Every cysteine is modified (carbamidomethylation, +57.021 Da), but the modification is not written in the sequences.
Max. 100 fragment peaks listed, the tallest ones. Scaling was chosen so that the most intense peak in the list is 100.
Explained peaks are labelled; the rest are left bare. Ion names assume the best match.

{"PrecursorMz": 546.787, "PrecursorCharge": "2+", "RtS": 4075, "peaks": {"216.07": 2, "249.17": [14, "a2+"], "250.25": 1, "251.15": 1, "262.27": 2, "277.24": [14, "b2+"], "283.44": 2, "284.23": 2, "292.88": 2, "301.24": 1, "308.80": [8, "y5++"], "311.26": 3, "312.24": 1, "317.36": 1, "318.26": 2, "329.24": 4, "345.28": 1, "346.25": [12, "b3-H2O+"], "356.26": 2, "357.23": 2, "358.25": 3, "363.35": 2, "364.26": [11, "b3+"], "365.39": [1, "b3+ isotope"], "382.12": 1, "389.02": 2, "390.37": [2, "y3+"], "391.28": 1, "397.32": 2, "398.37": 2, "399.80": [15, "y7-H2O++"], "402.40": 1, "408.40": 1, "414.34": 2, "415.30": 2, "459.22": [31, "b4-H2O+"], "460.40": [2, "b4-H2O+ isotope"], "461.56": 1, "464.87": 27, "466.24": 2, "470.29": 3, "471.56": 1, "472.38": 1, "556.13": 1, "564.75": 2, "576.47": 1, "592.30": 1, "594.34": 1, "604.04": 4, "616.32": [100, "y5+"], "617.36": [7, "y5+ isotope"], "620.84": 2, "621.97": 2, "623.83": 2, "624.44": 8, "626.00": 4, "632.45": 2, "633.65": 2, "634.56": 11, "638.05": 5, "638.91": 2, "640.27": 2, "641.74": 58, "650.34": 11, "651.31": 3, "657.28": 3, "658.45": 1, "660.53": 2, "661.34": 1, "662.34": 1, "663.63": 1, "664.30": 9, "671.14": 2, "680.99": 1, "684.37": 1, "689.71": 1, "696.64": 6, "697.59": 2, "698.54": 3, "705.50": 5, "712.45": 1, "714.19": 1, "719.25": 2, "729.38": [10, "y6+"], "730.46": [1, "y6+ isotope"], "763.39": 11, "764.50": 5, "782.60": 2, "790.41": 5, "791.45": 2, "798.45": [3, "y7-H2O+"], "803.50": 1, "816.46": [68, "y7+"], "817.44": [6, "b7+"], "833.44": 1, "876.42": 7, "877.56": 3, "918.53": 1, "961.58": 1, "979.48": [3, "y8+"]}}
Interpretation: IYSLPENTR (0.99)
Mods: none
Calculated mass: 1091.5611 Da
Bonds covered: 6 of 8
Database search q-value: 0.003
Taxon: Bdellovibrio bacteriovorus
Precursor neutral mass: 1091.559 Da
Order not fixed by the main ion series: P5-E6, T8-R9

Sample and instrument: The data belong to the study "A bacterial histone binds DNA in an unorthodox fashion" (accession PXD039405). The sample: organism: Bdellovibrio bacteriovorus; material: cells; extract: sucrose gradient top fraction (soluble cytosolic proteins); method: LTQ Orbitrap Velos, CID, 120 min stepped gradient. The sample was digested using trypsin. Spectra were acquired by CID fragmentation. MS2 resolution: low (0.5 m/z tolerance).